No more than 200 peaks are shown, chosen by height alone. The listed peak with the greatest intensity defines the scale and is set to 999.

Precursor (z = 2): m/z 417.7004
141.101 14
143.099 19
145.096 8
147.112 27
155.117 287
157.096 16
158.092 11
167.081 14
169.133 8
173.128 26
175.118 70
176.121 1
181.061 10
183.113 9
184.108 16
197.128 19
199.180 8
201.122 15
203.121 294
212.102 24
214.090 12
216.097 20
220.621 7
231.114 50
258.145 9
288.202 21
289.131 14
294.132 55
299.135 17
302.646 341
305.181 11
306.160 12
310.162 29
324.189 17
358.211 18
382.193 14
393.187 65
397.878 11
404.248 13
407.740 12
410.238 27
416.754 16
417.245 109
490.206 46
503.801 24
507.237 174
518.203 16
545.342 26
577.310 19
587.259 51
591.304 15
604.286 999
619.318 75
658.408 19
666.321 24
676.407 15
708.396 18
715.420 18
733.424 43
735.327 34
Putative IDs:
1. VMPNSMR (very strong)
PTMs: none; Elemental formula: C33H59N11O10S2; Cleavages seen: 6 of 6; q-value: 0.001; Precursor neutral mass: 833.386 Da; Order not fixed by the main ion series: none
Fragment matches:
175.12 y1
306.16 y2
393.19 y3
507.24 y4
604.29 y5
302.65 y5++
735.33 y6
231.11 b2
158.09 y1-NH3
289.13 y2-NH3
490.21 y4-NH3
587.26 y5-NH3
294.13 y5-NH3++
310.16 b3-H2O
203.12 a2
184.11 internal-PN-CO
212.10 internal-PN
299.14 internal-PNS
176.12 y1 isotope

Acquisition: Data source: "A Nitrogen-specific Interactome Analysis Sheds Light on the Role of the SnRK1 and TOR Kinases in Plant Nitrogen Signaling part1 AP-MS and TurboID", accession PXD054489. Sample from Arabidopsis thaliana. Conditions of this sample: strain: PSB-D cell culture; material: cell suspension culture cells. Proteolytic enzyme: trypsin. MS instrument: Q Exactive.